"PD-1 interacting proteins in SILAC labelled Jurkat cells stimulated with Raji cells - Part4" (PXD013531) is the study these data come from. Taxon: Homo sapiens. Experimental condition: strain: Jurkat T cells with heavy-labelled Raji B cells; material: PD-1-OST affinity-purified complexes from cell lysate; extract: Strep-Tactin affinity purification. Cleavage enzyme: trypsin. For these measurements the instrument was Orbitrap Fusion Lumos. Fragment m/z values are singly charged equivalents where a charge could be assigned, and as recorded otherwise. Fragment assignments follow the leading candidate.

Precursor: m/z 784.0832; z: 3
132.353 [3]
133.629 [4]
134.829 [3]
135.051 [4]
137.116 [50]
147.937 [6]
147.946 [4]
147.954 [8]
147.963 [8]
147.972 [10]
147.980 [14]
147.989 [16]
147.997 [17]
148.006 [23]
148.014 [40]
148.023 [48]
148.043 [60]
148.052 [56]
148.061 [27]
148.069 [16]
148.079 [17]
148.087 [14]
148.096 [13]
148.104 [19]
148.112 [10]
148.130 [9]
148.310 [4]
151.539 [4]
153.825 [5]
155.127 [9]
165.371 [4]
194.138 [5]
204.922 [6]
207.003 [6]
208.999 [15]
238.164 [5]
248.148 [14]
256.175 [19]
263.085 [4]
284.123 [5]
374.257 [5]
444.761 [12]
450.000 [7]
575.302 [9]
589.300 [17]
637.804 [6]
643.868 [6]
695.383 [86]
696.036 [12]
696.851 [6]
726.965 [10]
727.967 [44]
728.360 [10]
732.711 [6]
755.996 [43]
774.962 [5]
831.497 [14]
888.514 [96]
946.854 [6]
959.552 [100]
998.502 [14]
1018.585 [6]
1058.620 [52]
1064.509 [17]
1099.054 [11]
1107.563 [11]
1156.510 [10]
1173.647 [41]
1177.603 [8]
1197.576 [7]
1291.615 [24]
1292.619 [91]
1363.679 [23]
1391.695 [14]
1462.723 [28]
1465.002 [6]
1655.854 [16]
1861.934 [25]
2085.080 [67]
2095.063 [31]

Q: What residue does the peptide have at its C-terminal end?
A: Lysine, symbol K.

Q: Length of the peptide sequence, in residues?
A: The peptide is 21 residues long.

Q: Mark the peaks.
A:
- 959.552: y9
- 888.514: y8
- 1292.619: b11
- 695.383: y6
- 2085.080: y19
- 1058.620: y10
- 137.116: y1-H2O
- 1173.647: y11
- 2095.063: b19
- 1462.723: b13
- 1861.934: y17
- 256.175: y2
- 589.300: b10^2
- 1064.509: b9
- 1655.854: b15
- 831.497: y7
- 998.502: b18^2
- 248.148: b2-H2O
- 1391.695: b12
- 444.761: y8^2
- 1099.054: y20-NH3^2
- 1107.563: y20^2
- 155.127: y1
- 1177.603: b10
- 643.868: y12^2
- 637.804: b11-H2O^2
- 194.138: int(GK(+8.01))
- 238.164: a2

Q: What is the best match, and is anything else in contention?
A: K(+8.01)ESK(+8.01)EEETSIDVAGK(+8.01)PNEVTK(+8.01)
Confidence in the match: near certain, 99%
Also possible: none

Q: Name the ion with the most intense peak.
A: The ion y9 gives the peak at m/z 959.552; it corresponds to the last 9 residues (AGKPNEVTK), charge 1+.

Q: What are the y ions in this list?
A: y1, y2, y6, y7, y8, y9, y10, y11, y12, y17, y19 and y20.

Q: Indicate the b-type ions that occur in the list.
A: b9, b10, b11, b12, b13, b15, b18 and b19.